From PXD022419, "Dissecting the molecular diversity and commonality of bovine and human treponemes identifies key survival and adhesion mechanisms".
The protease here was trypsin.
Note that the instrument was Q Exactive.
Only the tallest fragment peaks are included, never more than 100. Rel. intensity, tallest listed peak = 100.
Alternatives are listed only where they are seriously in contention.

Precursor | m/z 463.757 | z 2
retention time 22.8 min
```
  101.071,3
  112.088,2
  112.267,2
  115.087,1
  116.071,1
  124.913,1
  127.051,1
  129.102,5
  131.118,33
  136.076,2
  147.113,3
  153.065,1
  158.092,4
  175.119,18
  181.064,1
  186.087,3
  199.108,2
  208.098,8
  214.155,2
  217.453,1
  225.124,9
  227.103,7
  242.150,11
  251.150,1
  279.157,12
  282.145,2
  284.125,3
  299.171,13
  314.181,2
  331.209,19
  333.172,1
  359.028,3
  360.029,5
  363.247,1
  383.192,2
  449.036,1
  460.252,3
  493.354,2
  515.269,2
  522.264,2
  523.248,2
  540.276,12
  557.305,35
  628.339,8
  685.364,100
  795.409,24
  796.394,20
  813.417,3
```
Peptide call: LQGAPEGVR (secure, 99%)
Share of listed intensity explained: 79% | Bonds covered: 7 of 8 | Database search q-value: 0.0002 | Precursor neutral mass: 925.499 Da | Residues the ladder does not order: G7-V8
Peak identities:
175.119  y1 +R
331.209  y3 +GV
460.252  y4 +E
557.305  y5 +P
279.157  y5^2
628.339  y6 +A
685.364  y7 +G
813.417  y8 +Q
242.150  b2 +LQ
299.171  b3 +G
158.092  y1-NH3
314.181  y3-NH3
540.276  y5-NH3
795.409  y8-H2O
796.394  y8-NH3
225.124  b2-NH3
282.145  b3-NH3
214.155  a2
186.087  int. QG
199.108  int. PE-CO
227.103  int. PE
284.125  int. PEG
383.192  int. PEGV
101.071  immonium Q
112.088  immonium R-NH3